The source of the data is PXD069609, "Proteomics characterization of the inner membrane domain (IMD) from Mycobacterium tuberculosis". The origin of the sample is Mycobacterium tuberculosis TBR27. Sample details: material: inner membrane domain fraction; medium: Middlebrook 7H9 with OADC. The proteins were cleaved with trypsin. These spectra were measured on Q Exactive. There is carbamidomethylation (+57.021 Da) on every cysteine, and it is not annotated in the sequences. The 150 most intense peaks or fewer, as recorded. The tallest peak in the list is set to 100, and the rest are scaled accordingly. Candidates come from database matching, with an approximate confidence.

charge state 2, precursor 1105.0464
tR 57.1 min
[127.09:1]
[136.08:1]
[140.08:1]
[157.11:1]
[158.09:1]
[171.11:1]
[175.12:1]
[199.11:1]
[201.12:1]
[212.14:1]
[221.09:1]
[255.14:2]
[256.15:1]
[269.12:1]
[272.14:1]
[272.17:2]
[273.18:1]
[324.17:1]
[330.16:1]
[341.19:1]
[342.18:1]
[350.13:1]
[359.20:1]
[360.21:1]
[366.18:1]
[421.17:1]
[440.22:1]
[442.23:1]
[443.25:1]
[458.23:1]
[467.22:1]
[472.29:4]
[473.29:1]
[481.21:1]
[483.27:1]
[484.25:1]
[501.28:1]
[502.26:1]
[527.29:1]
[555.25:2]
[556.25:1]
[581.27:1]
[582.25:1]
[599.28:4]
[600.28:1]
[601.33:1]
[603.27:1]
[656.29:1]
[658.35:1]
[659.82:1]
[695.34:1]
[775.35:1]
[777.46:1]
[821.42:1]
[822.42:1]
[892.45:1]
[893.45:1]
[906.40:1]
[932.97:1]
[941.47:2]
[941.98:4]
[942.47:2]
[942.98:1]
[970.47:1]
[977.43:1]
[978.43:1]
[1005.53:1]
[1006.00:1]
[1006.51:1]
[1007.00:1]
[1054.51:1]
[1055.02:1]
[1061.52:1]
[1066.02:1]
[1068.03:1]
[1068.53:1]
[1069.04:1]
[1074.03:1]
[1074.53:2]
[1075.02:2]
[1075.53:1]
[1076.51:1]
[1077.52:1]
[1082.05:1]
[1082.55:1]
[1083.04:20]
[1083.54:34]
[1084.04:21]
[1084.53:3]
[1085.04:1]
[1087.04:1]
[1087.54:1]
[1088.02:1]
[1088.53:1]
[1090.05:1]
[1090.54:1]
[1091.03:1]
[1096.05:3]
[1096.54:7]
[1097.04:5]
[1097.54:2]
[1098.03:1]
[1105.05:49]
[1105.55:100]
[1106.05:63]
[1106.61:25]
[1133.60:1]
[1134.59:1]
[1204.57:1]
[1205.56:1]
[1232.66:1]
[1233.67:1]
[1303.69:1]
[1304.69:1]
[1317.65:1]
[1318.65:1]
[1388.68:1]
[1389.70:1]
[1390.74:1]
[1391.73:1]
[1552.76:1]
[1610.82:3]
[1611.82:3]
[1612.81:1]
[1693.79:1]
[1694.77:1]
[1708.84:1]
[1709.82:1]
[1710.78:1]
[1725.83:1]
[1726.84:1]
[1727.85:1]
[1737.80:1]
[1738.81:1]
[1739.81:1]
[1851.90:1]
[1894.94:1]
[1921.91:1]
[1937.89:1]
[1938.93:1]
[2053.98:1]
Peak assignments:
175.12	y1
272.17	y2
359.20	y3
472.29	y4
601.33	y5
658.35	y6
821.42	y7
892.45	y8
1005.53	y9
1133.60	y10
1232.66	y11
1303.69	y12
1390.74	y13
1610.82	y15
1725.83	y16
941.47	y17²⁺
1006.00	y18²⁺
1054.51	y19²⁺
199.11	b2
484.25	b4
599.28	b5
656.29	b6
906.40	b8
977.43	b9
1076.51	b10
1204.57	b11
1317.65	b12
1388.68	b13
1737.80	b16
157.11	y1-H2O
158.09	y1-NH3
255.14	y2-NH3
342.18	y3-NH3
1708.84	y16-NH3
932.97	y17-NH3²⁺
467.22	b4-NH3
581.27	b5-H2O
582.25	b5-NH3
171.11	a2
1709.82	a16
1096.05	p-H2O²⁺
1096.54	p-NH3²⁺
1105.05	p²⁺
330.16	internal EIS
350.13	internal YGE
421.17	internal AYGE
555.25	internal PERDG
136.08	imm(Y)
256.15	y2-NH3+i
273.18	y2+i
360.21	y3+i
473.29	y4+i
556.25	internal PERDG+i
600.28	b5+i
822.42	y7+i
893.45	y8+i
941.98	y17²⁺+i
942.47	y17²⁺+2i
942.98	y17²⁺+3i
978.43	b9+i
1055.02	y19²⁺+i
1077.52	b10+i
1097.04	p-NH3²⁺+i
1097.54	p-NH3²⁺+2i
1098.03	p-NH3²⁺+3i
1105.55	p²⁺+i
1106.05	p²⁺+2i
1134.59	y10+i
1205.56	b11+i
1233.67	y11+i
1304.69	y12+i
1318.65	b12+i
1389.70	b13+i
1391.73	y13+i
1611.82	y15+i
1612.81	y15+2i
1726.84	y16+i
1727.85	y16+2i
1738.81	b16+i
1739.81	b16+2i
Proposed peptide: TPERDGYSAVQLAYGEISPR - near certain
Formula: C96H149N27O33 | Monoisotopic mass: 2208.0811 Da | Species: Mycobacterium tuberculosis | Observed mass: 2208.078 Da | Residues whose order the peaks leave open: none